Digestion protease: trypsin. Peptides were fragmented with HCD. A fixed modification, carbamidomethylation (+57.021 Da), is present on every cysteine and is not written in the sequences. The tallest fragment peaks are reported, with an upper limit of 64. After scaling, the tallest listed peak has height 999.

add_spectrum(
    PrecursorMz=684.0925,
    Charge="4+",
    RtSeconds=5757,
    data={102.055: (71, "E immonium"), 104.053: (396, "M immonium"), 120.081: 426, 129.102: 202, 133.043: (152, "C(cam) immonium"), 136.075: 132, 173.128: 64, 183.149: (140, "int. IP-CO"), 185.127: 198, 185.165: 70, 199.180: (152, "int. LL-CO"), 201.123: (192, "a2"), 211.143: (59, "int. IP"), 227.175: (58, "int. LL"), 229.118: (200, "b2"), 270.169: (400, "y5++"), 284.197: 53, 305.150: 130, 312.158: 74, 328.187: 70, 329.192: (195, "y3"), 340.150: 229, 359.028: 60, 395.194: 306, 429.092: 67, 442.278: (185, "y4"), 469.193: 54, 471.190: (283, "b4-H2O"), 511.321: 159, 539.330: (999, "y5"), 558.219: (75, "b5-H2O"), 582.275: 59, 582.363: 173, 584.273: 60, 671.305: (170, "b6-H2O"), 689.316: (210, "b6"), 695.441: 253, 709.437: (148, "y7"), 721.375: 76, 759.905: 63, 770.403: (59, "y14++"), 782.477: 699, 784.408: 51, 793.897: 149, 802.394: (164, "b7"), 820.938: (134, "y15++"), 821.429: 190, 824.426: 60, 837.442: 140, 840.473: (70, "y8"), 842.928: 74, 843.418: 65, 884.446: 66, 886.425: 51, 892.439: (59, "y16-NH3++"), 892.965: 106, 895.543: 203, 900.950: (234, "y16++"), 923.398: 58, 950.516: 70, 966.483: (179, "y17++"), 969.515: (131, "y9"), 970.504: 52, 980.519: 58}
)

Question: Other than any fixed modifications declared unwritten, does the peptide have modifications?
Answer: Modifications to report: none.

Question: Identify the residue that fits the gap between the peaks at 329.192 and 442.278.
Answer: The distance between the peaks is 113.086, which fits the residue mass of leucine or isoleucine (L/I), 113.084.

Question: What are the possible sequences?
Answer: IDMESLLMCTVDDLKEMGIPLGPR 0.99

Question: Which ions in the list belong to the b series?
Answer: b2, b6 and b7.

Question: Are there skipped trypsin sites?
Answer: Count: 1. Location: after K15.